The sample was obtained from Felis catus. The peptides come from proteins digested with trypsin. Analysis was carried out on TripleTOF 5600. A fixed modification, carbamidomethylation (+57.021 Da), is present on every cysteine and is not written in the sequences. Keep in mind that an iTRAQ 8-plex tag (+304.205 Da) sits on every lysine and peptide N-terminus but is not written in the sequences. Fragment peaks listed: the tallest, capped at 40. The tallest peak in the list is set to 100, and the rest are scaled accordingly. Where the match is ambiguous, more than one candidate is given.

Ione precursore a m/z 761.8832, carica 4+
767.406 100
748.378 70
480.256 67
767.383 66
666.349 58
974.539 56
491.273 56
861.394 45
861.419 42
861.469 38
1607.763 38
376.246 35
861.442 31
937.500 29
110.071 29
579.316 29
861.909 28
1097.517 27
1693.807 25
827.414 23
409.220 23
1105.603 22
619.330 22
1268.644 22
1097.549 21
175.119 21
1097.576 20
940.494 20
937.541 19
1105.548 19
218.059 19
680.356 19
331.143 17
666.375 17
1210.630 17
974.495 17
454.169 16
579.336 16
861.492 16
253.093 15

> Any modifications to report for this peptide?
No modifications to list.

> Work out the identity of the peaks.
- 175.119: y(1)
- 409.220: y(3)
- 480.256: y(4)
- 579.316: y(5)
- 666.349: y(6)
- 767.406: y(7)
- 937.500: y(9)
- 1097.549: y(10)
- 1210.630: y(11)
- 376.246: b(1)
- 491.273: b(2)
- 619.330: b(3)
- 748.378: b(4)
- 861.469: b(5)
- 974.539: b(6)
- 1105.603: b(7)
- 1268.644: b(8)
- 1607.763: b(11)
- 861.419: b(12)++
- 974.495: b(14)++
- 218.059: int. CG
- 253.093: int. HD
- 331.143: int. ICG
- 454.169: int. SHDN
- 110.071: H immonium

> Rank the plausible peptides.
{"ADQELLMYSHDNIICGITSVAFSR": 0.99}